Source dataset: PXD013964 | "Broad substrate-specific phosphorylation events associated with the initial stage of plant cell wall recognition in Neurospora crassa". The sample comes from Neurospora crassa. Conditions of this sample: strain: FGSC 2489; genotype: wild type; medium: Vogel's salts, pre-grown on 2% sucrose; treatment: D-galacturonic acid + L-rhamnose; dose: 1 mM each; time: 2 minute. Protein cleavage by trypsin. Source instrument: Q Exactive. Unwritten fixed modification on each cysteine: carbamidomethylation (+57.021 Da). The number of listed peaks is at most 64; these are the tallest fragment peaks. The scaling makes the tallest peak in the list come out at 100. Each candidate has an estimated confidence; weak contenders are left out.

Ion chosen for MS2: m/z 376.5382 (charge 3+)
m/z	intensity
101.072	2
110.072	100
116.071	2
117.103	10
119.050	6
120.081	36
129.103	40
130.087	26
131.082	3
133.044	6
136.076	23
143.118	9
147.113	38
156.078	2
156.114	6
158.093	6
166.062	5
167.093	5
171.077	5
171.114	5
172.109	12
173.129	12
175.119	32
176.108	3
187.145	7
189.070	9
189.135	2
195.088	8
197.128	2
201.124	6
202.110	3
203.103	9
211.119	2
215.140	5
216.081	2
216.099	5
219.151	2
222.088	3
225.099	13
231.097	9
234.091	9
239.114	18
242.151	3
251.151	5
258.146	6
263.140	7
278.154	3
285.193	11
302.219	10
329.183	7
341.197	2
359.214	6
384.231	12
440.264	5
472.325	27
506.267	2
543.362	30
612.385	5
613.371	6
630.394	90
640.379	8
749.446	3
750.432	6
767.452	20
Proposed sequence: VCTHSAGLIR[Methyl] (70%)
Measured neutral mass: 1126.593 Da
Peak labels: 110.072 (H immonium); 133.044 (C(cam) immonium); 143.118 (GL-CO internal); 171.114 (GL internal); 172.109 (y1-NH3); 189.135 (y1); 211.119 (TH-CO internal); 216.099 (SAG internal); 225.099 (HS internal); 239.114 (TH internal); 242.151 (AGL internal); 285.193 (y2-NH3); 302.219 (y2); 329.183 (SAGL internal); 384.231 (y7(2+)); 472.325 (y4); 543.362 (y5); 612.385 (y6-H2O); 613.371 (y6-NH3); 630.394 (y6); 749.446 (y7-H2O); 750.432 (y7-NH3); 767.452 (y7)